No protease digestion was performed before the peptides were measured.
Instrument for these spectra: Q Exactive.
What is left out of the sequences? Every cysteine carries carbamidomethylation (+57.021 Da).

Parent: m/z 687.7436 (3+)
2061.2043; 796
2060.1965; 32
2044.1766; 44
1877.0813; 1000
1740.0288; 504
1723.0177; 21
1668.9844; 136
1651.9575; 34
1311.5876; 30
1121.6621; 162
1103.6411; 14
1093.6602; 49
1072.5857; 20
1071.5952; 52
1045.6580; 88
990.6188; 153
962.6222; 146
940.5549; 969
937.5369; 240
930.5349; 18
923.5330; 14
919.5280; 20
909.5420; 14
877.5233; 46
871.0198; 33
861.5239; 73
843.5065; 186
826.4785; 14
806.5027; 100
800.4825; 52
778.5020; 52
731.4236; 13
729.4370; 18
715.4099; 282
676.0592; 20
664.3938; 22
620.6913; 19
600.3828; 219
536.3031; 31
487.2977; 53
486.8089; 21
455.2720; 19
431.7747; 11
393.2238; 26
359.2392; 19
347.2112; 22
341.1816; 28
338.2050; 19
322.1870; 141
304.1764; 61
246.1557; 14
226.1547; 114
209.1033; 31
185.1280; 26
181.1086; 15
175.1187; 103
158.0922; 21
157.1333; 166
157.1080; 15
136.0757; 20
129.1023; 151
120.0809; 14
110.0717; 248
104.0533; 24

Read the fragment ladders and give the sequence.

The 3+ precursor ion, m/z 687.7436, has neutral mass 2060.209 Da.

In the y series, reading runs from the C-terminus and begins at water plus a proton (19.018):
y1 175.1187: +156.1009 = R
y2 246.1557: +71.0370 = A
y3 359.2392: +113.0835 = L/I
y4 487.2977: +128.0585 = Q
y5 600.3828: +113.0851 = L/I
y6 715.4099: +115.0271 = D
y7 843.5065: +128.0966 = K
y8 940.5549: +97.0484 = P
y9 1071.5952: +131.0403 = M
y(n) 1668.9844: +597.3892 = an unread stretch
y(n) 1740.0288: +71.0444 = A
y(n) 1877.0813: +137.0525 = H
From the last y ion up to MH+: 184.13 = a gap that could be A + L/I

The b ladder begins at 1.007 (a proton) and is read from the N-terminus:
b2 185.1280: +184.1207 = a gap that could be A + L/I
b3 322.1870: +137.0590 = H
b4 393.2238: +71.0368 = A
b(n) 990.6188: +597.3950 = an unread stretch
b(n) 1121.6621: +131.0433 = M

Reading, N- to C-terminus: {184.1207}HA{597.3950}MPKDLQLAR (unresolved stretches are given as masses). L is written for L/I.

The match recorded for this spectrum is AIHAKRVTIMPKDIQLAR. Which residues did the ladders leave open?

AI weighs 184.121, for the gap of 184.1207.
KRVTI weighs 597.396, for the gap of 597.3950.
Total: 2060.204 Da calculated, 2060.209 Da from the precursor.

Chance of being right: 99%
Fragment matches: {"1877.08": "y16", "940.55": "y8", "2061.20": "precursor", "1740.03": "y15", "715.41": "y6", "110.07": "immonium H", "600.38": "y5", "843.51": "y7", "157.13": "a2", "1121.66": "b10", "990.62": "b9", "962.62": "a9", "322.19": "b3", "1668.98": "y14", "226.15": "internal-PK", "175.12": "y1", "304.18": "b3-18", "487.30": "y4", "1071.60": "y9", "1093.66": "a10", "1651.96": "y14-17", "209.10": "internal-HA", "536.30": "y9^2+", "341.18": "internal-PKD", "185.13": "b2", "393.22": "b4", "104.05": "immonium M", "486.81": "b9-18^2+", "158.09": "y1-17", "359.24": "y3", "930.53": "y16-17^2+", "157.11": "y1-18", "181.11": "internal-HA-28", "246.16": "y2", "826.48": "y7-17", "923.53": "y8-17", "1103.64": "b10-18", "731.42": "b13^2+"}